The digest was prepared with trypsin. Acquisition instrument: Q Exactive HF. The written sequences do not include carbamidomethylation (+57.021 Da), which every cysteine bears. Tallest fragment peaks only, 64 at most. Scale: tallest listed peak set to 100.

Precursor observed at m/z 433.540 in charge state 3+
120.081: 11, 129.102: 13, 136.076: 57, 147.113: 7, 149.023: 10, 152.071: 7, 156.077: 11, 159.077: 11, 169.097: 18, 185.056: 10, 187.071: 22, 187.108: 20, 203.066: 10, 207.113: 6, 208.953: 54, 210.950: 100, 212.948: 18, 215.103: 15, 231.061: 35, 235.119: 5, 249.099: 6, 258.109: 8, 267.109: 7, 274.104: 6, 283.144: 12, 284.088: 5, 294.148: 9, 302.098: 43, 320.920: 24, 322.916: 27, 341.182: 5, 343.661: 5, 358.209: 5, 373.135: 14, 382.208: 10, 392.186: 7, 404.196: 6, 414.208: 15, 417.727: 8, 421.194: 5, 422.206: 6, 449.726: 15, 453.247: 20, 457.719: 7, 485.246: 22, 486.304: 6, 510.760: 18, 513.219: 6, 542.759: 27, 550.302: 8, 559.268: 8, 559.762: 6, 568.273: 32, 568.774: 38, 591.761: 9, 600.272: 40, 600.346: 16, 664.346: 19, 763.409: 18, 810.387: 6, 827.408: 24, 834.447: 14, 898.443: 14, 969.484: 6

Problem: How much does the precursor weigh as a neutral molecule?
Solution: Using (m/z − 1.00728) × 3, the mass is 1297.598 Da.

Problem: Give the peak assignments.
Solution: y1 (147.113), y2 (294.148), y3 (422.206), y4 (550.302), y5 (664.346), y6 (827.408), y6^2+ (414.208), y7 (898.443), y7^2+ (449.726), y8 (969.484), y8^2+ (485.246), y9^2+ (542.759), y10^2+ (600.272), b2 (215.103), y1-H2O (129.102), y3-CH4SO (358.209), y3-H2O (404.196), y4-CH4SO (486.304), y5-CH4SO (600.346), y6-CH4SO (763.409), y6-NH3 (810.387), y6-CH4SO^2+ (382.208), y7-CH4SO (834.447), y7-CH4SO^2+ (417.727), y8-CH4SO^2+ (453.247), y9-CH4SO^2+ (510.760), y10-CH4SO^2+ (568.273), y10-NH3^2+ (591.761), a2 (187.108), internal DAA (258.109), internal DDA (302.098), internal DDAA (373.135), imm. Y (136.076), y10-CH4SO^2+ iso1 (568.774)

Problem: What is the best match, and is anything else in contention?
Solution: VDDAAYNKQM[Oxidation]K (confidence 99%)

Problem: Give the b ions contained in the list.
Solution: b2.